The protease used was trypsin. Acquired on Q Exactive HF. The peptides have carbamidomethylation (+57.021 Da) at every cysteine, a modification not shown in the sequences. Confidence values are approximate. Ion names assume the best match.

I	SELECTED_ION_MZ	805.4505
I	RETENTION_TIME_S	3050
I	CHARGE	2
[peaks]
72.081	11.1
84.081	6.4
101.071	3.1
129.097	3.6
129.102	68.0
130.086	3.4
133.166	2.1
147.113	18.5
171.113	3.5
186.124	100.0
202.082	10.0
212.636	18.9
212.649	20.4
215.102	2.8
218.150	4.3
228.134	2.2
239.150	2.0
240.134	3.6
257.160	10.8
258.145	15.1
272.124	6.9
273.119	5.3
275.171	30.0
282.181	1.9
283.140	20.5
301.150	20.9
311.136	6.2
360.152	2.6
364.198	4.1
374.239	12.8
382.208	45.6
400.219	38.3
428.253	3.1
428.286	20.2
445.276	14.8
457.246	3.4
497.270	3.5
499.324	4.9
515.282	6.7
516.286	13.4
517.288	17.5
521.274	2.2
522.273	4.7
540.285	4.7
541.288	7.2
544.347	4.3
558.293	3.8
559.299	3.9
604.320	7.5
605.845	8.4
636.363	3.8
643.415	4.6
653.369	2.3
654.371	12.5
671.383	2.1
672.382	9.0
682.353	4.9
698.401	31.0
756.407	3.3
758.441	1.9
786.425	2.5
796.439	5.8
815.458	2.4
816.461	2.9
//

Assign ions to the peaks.
147.11: y1, 275.17: y2, 374.24: y3, 445.28: y4, 544.35: y5, 643.42: y6, 758.44: y7, 815.46: y8, 605.85: y12^2+, 698.40: y14^2+, 215.10: b2, 272.12: b3, 400.22: b4, 497.27: b5, 682.35: b7, 129.10: y1-H2O, 130.09: y1-NH3, 257.16: y2-H2O, 258.15: y2-NH3, 428.25: y4-NH3, 382.21: b4-H2O, 796.44: precursor-H2O^2+, 283.14: internal PGQ, 301.15: internal DGK, 72.08: V immonium, 84.08: K-NH3 immonium, 101.07: Q immonium

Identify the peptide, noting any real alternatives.
VDGKPGQLGDVVAVQK (0.99)

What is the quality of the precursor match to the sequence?
The theoretical m/z is 805.4490, which gives an error of +1.8 ppm.

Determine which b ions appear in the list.
b2, b3, b4, b5 and b7.